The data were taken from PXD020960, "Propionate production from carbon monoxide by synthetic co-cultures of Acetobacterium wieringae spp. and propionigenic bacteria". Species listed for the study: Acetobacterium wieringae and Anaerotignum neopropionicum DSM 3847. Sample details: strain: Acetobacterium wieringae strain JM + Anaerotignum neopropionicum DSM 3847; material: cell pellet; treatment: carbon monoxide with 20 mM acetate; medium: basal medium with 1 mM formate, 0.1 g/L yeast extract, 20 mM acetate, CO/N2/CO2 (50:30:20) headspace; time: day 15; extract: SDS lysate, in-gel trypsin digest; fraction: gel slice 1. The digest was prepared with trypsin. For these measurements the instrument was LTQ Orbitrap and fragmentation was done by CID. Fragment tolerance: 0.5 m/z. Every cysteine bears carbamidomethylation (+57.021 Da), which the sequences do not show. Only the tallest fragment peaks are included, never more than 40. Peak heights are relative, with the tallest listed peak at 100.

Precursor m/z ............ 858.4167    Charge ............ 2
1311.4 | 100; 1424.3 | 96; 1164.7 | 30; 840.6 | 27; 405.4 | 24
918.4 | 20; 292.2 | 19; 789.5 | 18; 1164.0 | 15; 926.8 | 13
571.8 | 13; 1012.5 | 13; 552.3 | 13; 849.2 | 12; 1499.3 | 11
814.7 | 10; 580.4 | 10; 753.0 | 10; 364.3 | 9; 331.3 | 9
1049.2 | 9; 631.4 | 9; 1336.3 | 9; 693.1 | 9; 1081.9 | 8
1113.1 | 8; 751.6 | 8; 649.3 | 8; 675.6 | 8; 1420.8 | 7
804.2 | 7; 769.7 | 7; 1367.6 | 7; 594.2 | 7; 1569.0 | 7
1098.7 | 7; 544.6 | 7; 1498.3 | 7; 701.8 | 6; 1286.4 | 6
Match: YQLFDMEEETVLAK, 0.99
Mods: none
Mass error: +3.8 ppm
Intensity explained: 58%
Cleavages seen: 7 of 13
Protein match: Acetate kinase (ackA, A0A136WBA6)
Residues: 15-28
Organism: Anaerotignum neopropionicum
Observed mass: 1714.819 Da
Explained peaks: 292.2 b2, 331.3 y3, 405.4 b3, 552.3 b4, 649.3 b5-H2O, 789.5 y7, 849.2 p-H2O^2, 918.4 y8, 1164.7 y10, 1286.4 b10, 1311.4 y11, 1367.6 b11-H2O, 1424.3 y12